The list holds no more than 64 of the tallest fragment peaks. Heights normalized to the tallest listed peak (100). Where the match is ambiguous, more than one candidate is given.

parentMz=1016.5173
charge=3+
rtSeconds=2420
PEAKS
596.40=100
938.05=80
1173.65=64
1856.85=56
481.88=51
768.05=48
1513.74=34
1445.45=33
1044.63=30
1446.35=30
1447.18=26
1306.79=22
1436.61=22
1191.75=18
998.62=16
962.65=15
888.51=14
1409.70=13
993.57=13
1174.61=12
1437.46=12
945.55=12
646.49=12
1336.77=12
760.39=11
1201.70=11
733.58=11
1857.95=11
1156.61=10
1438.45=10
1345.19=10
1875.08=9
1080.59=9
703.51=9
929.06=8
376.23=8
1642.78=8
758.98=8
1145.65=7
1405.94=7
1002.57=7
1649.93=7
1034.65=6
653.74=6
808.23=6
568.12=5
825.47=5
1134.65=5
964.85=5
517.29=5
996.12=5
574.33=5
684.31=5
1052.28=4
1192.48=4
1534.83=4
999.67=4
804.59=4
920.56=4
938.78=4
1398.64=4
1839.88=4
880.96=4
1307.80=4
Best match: (+229.16)-EGTENQGVEPQDEVDGGDTQK(+229.16)K(+229.16)
ID confidence: confident
Elemental formula: C118[13C]12H210N31[15N]3O49 | Calculated monoisotopic mass: 3046.5300 Da | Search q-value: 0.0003 | Protein's organism: Homo sapiens | Measured neutral mass: 3046.530 Da | Order taken from the database: G2-T3, P10-Q11, G17-D18, T19-Q20
Peak identities: 376.23 y1 | 481.88 y4 2+ | 517.29 b3 | 568.12 y6 2+ | 596.40 y7 2+ | 646.49 b4 | 703.51 y9 2+ | 733.58 y2 | 760.39 b5 | 768.05 y10 2+ | 825.47 y11 2+ | 888.51 b6 | 929.06 b15 2+ or y13-H2O 2+ | 938.05 y13 2+ | 945.55 b7 | 962.65 y4 | 993.57 y14-H2O 2+ | 1002.57 y14 2+ | 1034.65 b18-H2O 2+ | 1044.63 b8 | 1052.28 y15 2+ | 1080.59 y16 2+ | 1134.65 y6 | 1145.65 a9 | 1156.61 b9-NH3 | 1173.65 b9 | 1174.61 b9 isotope | 1191.75 y7 | 1201.70 y18 2+ | 1306.79 y8 | 1336.77 b21 2+ | 1345.19 y21 2+ | 1398.64 b11 | 1405.94 y9 | 1513.74 b12 | 1534.83 y10 | 1642.78 b13 | 1649.93 y11 | 1839.88 b15-NH3 | 1856.85 b15 | 1857.95 b15 isotope | 1875.08 y13

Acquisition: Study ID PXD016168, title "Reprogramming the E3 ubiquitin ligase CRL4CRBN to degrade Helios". The sample was obtained from Homo sapiens. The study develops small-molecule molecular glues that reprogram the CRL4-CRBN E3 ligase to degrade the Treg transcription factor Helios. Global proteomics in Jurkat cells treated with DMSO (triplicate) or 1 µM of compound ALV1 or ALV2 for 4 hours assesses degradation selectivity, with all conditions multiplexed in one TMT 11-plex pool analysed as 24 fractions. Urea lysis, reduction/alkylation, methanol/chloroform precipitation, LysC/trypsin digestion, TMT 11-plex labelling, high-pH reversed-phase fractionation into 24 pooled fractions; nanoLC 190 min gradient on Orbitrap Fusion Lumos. Protein digestion was performed with trypsin. The mass spectrometer used was Orbitrap Fusion Lumos, with CID as the fragmentation method. Fragment m/z values are accurate only to about 0.5.